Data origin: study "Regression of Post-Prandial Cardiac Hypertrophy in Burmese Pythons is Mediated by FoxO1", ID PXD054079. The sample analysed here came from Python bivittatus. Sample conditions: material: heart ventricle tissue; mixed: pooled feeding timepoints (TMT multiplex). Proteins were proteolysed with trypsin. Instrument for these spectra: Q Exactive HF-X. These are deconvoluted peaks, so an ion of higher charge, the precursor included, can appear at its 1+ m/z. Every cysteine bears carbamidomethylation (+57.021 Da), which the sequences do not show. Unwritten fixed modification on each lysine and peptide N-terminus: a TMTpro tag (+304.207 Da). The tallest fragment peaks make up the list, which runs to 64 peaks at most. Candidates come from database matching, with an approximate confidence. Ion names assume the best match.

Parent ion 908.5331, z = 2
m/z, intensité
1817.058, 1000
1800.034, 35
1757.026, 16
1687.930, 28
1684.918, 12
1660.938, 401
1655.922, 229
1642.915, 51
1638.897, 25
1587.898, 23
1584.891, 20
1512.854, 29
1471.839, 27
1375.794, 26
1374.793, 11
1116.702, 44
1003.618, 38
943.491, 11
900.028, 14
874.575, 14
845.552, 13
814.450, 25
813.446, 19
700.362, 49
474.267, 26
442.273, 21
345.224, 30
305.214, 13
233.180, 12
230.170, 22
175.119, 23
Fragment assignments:
175.119	y1 +R
345.224	y3 +LG
474.267	y4 +E
700.362	y6 +PE
813.446	y7 +L
1374.793	y9 +KE
442.273	b1 +H
874.575	b2 +K
1003.618	b3 +E
1116.702	b4 +L
1471.839	b7 +PEE
305.214	whole tag
Best hit: HKELPEELGR (90%)
Molecular formula: C68[13C]14H136N18[15N]4O23 | Precursor mass error: +0.9 ppm | Explained intensity: 14% | Protein match: Spectrin beta chain, erythrocytic-like (LOC103067093, A0A9F2WA83) | Taxon: Python bivittatus